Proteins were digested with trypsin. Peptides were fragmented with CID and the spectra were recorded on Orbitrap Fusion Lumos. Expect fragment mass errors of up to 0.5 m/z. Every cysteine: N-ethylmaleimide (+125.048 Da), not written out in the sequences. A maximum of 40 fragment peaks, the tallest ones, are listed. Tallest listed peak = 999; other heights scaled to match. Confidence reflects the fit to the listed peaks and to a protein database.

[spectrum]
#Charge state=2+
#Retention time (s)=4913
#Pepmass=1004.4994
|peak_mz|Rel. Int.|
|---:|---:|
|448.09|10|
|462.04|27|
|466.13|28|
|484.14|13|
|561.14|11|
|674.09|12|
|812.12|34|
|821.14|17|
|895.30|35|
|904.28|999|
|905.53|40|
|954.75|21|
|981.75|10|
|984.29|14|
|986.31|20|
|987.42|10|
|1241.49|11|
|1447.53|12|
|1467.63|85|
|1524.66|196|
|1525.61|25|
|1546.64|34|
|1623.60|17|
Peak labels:
- 462.04: y_4+
- 466.13: b_5-H2O+
- 484.14: b_5+
- 561.14: y_5+
- 812.12: y_14++
- 895.30: b_9+
- 904.28: y_16++
- 954.75: y_17++
- 984.29: y_8+
- 1241.49: y_10+
- 1447.53: b_13+
- 1467.63: y_12+
- 1524.66: y_13+
- 1525.61: y_13+ isotope
- 1546.64: b_14+
Shortlist: {"VTPSVGPEQEYFLVDAEK": "firm, 99%"}
Mods: none; Mass error: +0.3 ppm; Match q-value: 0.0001; Neutral mass: 2006.984 Da; Residues the ladder does not order: P3-S4, P7-E8, Y11-L13, D15-K18